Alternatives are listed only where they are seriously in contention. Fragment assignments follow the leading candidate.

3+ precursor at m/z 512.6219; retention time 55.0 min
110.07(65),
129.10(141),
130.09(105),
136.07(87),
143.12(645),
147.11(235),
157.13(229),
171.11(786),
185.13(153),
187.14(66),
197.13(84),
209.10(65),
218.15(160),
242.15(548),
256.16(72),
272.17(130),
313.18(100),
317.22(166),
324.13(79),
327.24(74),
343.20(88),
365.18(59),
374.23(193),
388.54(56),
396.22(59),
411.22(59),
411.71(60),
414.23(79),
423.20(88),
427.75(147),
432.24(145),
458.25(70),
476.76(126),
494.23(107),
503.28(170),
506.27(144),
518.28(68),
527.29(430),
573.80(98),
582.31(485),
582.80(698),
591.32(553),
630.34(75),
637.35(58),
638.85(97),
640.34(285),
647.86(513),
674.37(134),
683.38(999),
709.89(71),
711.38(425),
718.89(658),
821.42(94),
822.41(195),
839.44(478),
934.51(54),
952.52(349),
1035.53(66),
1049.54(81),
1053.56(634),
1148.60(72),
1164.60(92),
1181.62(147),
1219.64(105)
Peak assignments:
147.11,y1+
218.15,y2+
317.22,y3+
432.24,y4+
503.28,y5+
640.34,y6+
711.38,y7+
839.44,y8+
952.52,y9+
476.76,y9++
1053.56,y10+
527.29,y10++
1181.62,y11+
591.32,y11++
647.86,y12++
683.38,y13++
718.89,y14++
171.11,b2+
242.15,b3+
1219.64,b12+
129.10,y1-H2O+
130.09,y1-NH3+
414.23,y4-H2O+
821.42,y8-H2O+
822.41,y8-NH3+
411.22,y8-H2O++
411.71,y8-NH3++
934.51,y9-H2O+
518.28,y10-H2O++
1164.60,y11-NH3+
582.31,y11-H2O++
582.80,y11-NH3++
638.85,y12-H2O++
674.37,y13-H2O++
709.89,y14-H2O++
143.12,a2+
157.13,internal AL-CO
185.13,internal AL
209.10,internal AH
256.16,internal AAL
313.18,internal ALQ
324.13,internal HAD
343.20,internal LQT
423.20,internal HADV
110.07,immonium H
Proposed peptide: VAALQTLQAHADVAK
Confidence: confident
Monoisotopic mass: 1534.8467 Da
Matched intensity: 87%
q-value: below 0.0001
Neutral mass: 1534.844 Da
Peptide ends: one end was not made by the enzyme

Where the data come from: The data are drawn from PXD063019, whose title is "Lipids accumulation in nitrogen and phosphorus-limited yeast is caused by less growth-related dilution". Species listed for the study: Yarrowia lipolytica and Rhodotorula toruloides. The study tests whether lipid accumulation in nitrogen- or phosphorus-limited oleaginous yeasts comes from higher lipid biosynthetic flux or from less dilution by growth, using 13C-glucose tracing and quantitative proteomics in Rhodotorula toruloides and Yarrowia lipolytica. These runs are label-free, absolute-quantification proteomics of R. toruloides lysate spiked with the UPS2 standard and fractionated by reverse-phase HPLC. The sample: strain: IFO0880; material: cells; method: label-free data-dependent acquisition, Orbitrap Fusion Lumos. The proteins were cleaved with trypsin. Fragmented using HCD.